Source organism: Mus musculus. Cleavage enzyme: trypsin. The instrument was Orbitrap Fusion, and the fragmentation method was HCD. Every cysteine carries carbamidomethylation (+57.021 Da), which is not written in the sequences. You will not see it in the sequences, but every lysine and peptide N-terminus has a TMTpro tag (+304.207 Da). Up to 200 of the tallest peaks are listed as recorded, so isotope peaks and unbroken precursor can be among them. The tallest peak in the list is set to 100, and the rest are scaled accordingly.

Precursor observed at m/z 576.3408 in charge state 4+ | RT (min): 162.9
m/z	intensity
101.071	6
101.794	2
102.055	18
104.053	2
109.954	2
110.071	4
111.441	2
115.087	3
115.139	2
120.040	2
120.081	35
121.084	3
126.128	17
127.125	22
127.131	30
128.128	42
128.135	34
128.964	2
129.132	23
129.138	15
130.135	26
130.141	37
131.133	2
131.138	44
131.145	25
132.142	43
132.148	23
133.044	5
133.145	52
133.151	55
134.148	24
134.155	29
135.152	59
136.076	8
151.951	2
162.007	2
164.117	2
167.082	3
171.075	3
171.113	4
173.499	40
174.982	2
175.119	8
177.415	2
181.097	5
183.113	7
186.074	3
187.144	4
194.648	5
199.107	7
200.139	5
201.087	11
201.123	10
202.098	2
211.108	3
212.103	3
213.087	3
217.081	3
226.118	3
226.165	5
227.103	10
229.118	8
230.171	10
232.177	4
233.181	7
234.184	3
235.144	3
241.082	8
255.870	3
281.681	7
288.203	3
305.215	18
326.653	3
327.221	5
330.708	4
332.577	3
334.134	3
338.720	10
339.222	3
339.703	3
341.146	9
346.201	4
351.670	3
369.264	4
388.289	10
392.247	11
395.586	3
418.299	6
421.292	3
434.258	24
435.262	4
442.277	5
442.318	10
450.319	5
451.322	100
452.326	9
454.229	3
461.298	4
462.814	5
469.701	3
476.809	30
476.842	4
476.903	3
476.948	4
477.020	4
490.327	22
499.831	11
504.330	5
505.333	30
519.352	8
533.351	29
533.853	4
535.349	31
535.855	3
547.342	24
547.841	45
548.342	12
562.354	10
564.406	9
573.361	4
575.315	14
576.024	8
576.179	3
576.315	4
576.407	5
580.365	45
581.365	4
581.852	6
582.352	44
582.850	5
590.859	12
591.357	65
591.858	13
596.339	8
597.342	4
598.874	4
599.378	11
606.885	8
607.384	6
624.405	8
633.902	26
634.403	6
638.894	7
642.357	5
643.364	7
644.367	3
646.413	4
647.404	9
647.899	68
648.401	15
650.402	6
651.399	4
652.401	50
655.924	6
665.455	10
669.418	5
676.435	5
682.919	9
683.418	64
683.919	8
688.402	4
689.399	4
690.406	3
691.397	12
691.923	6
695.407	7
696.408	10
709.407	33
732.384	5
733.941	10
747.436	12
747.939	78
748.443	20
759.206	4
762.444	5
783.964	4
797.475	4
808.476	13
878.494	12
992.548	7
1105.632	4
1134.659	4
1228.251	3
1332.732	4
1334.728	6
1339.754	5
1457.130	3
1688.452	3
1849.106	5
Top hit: EIKDSLAEVEEK - 0.99
PTMs: only the fixed ones
Elemental formula: C83[13C]21H175N17[15N]6O33
Calculated monoisotopic mass: 2301.3249 Da
Precursor mass error: +4.0 ppm
Explained intensity: 61%
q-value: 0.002
Protein: Leucine-rich repeat flightless-interacting protein 1 (Lrrfip1, Q3UZ39)
Species: Mus musculus
Neutral mass: 2301.334 Da
Order not shown by the fragments: none
Peak assignments: y1 = 451.322; y1++ = 226.165; y2 = 580.365; y3 = 709.407; y4 = 808.476; b1 = 434.258; b2 = 547.342; b3++ = 490.327; b4++ = 547.841; b5++ = 591.357; b6++ = 647.899; b7++ = 683.418; b8++ = 747.939; b9++ = 797.475; y2-H2O = 562.354; y2-H2O++ = 281.681; y3-H2O = 691.397; y3-H2O++ = 346.201; b5-H2O++ = 582.352; b6-H2O++ = 638.894; a2 = 519.352; int SL-H2O = 183.113; int AE = 201.087; int SL = 201.123; int EV-H2O = 211.108; int EV = 229.118; int KD = 548.342; imm. E = 102.055; tag ion = 305.215; reporter ion = 126.128; reporter ion = 127.125; reporter ion = 127.131; reporter ion = 128.128; reporter ion = 128.135; reporter ion = 129.132; reporter ion = 129.138; reporter ion = 130.135; reporter ion = 130.141; reporter ion = 131.133; reporter ion = 131.138; reporter ion = 131.145; reporter ion = 132.142; reporter ion = 132.148; reporter ion = 133.145; reporter ion = 133.151; reporter ion = 134.148; reporter ion = 134.155; reporter ion = 135.152; b1 iso1 = 435.262; y1 iso1 = 452.326; y2 iso1 = 581.365; b5-H2O++ iso1 = 582.850; b5++ iso1 = 591.858; b6++ iso1 = 648.401; b7++ iso1 = 683.919; b8++ iso1 = 748.443